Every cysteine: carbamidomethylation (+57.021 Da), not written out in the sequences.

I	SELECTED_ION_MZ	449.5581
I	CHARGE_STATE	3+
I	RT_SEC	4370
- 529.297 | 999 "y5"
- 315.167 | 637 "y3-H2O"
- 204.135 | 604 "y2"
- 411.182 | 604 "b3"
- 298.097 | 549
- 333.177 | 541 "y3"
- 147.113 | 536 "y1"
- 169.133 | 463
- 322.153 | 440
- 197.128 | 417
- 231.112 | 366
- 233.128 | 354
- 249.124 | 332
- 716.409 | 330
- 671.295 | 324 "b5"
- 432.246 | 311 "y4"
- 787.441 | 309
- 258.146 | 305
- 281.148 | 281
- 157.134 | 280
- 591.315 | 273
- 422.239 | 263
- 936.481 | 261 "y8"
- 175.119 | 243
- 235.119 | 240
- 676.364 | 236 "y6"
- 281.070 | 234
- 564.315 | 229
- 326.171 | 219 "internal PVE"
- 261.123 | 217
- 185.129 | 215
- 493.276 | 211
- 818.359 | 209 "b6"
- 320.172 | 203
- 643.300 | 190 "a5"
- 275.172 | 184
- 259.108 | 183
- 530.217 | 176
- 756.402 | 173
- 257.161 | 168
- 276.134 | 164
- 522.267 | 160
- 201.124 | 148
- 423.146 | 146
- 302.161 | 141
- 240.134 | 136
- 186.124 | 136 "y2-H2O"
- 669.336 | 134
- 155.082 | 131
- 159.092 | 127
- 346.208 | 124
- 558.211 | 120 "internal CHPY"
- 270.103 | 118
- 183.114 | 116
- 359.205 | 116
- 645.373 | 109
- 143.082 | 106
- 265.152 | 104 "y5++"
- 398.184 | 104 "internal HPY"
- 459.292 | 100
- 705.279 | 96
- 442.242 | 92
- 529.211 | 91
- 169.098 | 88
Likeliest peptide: LCHPYFPVEGK (confidence 0.99)
Modified residues: only the fixed ones | Cleavages seen: 7 of 10 | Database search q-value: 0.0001 | Neutral mass: 1345.652 Da

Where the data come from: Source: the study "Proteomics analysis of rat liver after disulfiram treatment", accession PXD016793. Origin (species): Rattus norvegicus. Experimental condition: strain: Sprague-Dawley; material: liver; treatment: disulfiram; dose: 100 mg/kg body weight; medium: standard diet; time: 12 weeks. For digestion, trypsin was used. Instrument: Q Exactive, HCD.